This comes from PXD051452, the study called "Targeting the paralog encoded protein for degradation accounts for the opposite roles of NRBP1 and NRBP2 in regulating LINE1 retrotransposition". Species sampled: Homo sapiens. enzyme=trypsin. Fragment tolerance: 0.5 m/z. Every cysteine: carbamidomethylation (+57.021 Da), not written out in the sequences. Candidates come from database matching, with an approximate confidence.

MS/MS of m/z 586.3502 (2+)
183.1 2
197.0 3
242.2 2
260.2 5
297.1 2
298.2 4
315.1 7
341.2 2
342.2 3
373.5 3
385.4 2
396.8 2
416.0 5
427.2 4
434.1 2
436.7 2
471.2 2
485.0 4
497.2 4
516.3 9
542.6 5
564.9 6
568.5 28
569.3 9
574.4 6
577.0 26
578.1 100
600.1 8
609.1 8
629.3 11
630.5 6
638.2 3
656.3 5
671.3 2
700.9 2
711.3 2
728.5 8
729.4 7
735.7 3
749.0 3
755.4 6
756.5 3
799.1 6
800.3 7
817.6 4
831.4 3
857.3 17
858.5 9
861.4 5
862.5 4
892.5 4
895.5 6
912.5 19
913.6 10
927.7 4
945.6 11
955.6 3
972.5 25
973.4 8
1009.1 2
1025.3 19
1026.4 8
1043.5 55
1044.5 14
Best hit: KADEVLE[Methyl]ILK
P(correct): 0.90
PTMs: methylation on E7; Monoisotopic mass: 1170.6860 Da; Precursor error: -0.1 ppm; Explained intensity: 67%; Bond coverage: 8 of 9; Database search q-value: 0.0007; Species: Homo sapiens; Residues whose order the peaks leave open: E7-I8
Fragment matches: 578.1 = p-17^2, 1043.5 = y9, 577.0 = p-18^2, 972.5 = y8, 1025.3 = b9, 912.5 = b8, 857.3 = y7, 1044.5 = y9 isotope, 629.3 = y5, 913.6 = b8 isotope, 516.3 = y4, 858.5 = y7 isotope, 973.4 = y8 isotope, 728.5 = y6, 1026.4 = b9 isotope, 315.1 = b3, 895.5 = b8-17, 656.3 = b6, 260.2 = y2, 416.0 = a4, 427.2 = b4-17, 638.2 = b6-18, 711.3 = y6-17, 297.1 = b3-18, 183.1 = b2-17